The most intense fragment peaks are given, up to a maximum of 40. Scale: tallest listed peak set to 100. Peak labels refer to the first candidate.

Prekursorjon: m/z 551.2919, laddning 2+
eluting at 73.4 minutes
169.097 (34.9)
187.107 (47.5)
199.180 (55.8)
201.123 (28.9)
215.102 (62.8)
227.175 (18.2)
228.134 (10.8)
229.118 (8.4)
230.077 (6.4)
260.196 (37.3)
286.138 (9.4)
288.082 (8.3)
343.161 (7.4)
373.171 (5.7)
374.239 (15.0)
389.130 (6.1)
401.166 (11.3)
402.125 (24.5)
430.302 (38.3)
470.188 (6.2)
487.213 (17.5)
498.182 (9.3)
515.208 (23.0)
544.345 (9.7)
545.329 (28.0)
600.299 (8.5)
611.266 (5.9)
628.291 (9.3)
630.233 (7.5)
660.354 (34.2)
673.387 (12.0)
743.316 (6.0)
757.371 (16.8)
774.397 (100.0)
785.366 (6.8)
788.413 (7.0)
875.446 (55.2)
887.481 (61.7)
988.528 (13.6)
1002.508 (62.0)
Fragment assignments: y2 +IK (260.196), y4 +GI (430.302), y5 +D (545.329), y6 +D (660.354), y7 +N (774.397), y8 +I (887.481), y9 +D (1002.508), b2 +VD (215.102), y7-NH3 (757.371), a2 (187.107), int. II-CO (199.180), int. DI-CO (201.123), int. II (227.175), int. IN (228.134), int. DI (229.118), int. ND (230.077), int. DGI (286.138), int. DDG (288.082), int. DIN (343.161), int. DDGI (401.166), int. NDDG (402.125)
Interpretation: VDINDDGIIK
Confidence: confident
Runners-up: n/a
Modified residues: none
Molecular formula: C47H80N12O18
Monoisotopic mass: 1100.5714 Da
Explained intensity: 72%
Backbone bonds with an ion: 7 of 9
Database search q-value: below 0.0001
Source protein: Polyribonucleotide nucleotidyltransferase (pnp, Q5LN23)
Position in protein: 590-599
Measured neutral mass: 1100.569 Da

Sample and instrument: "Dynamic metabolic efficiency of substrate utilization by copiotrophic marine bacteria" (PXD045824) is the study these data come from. Species in the dataset: Alteromonas macleodii and Ruegeria pomeroyi DSS-3. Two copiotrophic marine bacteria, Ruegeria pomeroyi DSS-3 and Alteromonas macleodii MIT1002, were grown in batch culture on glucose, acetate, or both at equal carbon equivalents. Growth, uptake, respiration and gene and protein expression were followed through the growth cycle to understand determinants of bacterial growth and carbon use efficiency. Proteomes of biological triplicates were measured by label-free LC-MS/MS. Digestion protease: trypsin. Data were collected on Orbitrap Fusion.